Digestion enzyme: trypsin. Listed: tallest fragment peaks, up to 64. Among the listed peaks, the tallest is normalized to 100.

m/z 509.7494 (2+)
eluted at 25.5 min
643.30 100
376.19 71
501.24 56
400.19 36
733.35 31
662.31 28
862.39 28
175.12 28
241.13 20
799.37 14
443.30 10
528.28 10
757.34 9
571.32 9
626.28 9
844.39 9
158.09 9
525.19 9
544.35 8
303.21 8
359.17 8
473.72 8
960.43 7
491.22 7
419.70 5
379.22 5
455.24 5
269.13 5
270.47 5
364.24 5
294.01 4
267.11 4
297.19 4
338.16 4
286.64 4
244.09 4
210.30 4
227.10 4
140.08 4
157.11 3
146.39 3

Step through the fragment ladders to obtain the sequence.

In neutral form, the 2+ precursor at m/z 509.7494 has a mass of 1017.484 Da.

y series (read from the C-terminus; start 19.018, water plus a proton):
y1 175.12: +156.10 = R
y3 376.19: +201.07 = maybe N + S; order not shown
y4 491.22: +115.03 = D
y6 733.35: +242.13 = maybe E + L/I, or K + N; order not shown
y7 862.39: +129.04 = E
End of the y ladder to MH+: 156.10 = R

b ladder, starting at 1.007 for a proton, read from the N-terminus:
b 528.28: +527.27 = a gap of unknown composition
b 643.30: +115.02 = D
b 757.34: +114.04 = N
b 844.39: +87.05 = S
Gap between the last b ion and the whole peptide (MH+, less water): 156.09 = R

These steps get as far as RE(242.13 Da)DNSR, leaving the gaps open.

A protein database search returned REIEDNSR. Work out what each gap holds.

242.13: IE, 242.127 by calculation
Peptide mass: 1017.484 Da (calculated).

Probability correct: 0.99
Assignments: 157.11 is y(1)-H2O | 158.09 is y(1)-NH3 | 175.12 is y(1) | 269.13 is b(2)-NH3 | 359.17 is y(3)-NH3 | 376.19 is y(3) | 491.22 is y(4) | 501.24 is p-NH3(2+) | 528.28 is b(4) | 626.28 is b(5)-NH3 | 643.30 is b(5) | 733.35 is y(6) | 757.34 is b(6) | 844.39 is b(7) | 862.39 is y(7)